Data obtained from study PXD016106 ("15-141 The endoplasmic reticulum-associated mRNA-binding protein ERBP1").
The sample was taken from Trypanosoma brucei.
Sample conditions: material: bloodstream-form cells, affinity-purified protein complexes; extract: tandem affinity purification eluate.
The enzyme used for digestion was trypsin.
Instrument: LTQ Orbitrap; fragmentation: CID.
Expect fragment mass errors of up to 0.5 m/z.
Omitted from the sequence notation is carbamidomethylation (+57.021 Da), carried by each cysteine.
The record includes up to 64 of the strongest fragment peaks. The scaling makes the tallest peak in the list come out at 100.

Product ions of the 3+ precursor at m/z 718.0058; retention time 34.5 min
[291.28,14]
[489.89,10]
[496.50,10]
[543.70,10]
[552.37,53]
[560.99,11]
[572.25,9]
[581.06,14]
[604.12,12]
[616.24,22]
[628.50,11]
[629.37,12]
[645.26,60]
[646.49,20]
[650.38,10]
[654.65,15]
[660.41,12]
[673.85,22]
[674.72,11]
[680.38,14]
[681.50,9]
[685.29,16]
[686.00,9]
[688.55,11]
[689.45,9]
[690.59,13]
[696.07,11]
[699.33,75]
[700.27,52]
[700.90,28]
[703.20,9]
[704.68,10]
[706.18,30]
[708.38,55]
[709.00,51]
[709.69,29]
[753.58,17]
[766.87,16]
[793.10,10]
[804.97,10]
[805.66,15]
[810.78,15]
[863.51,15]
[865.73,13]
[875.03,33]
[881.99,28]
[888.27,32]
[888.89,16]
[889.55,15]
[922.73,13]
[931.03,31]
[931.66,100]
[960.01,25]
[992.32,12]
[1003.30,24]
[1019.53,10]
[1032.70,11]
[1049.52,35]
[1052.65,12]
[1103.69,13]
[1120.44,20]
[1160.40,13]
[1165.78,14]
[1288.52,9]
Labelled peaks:
291.28 → y_3 +GSK
703.20 → y_7
863.51 → y_8 +C
992.32 → y_9 +Q[+0.9840]
1049.52 → y_10 +G
1120.44 → y_11 +A
560.99 → y_11 2+
1103.69 → b_9
552.37 → b_9 2+
1160.40 → b_10 +G
581.06 → b_10 2+
810.78 → b_14 2+
875.03 → b_15 2+ +Q
931.66 → b_16 2+ +I
960.01 → b_17 2+ +G
629.37 → y_6-NH3
685.29 → y_7-H2O
645.26 → b_5 or b_11 2+
1003.30 → y_18 2+ or b_18 2+
Putative IDs:
- M[+15.9949]REIVCVQAGQ[+0.9840]CGNQIGSK (prob. 0.98)
Modified residues: oxidation on M1 and deamidation on Q11
Molecular formula: C85H146N28O31S3
Theoretical neutral mass: 2150.9871 Da
Mass error: +3.9 ppm
Explained intensity: 37%
Cleavages seen: 9 of 18
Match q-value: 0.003
Observed mass: 2150.996 Da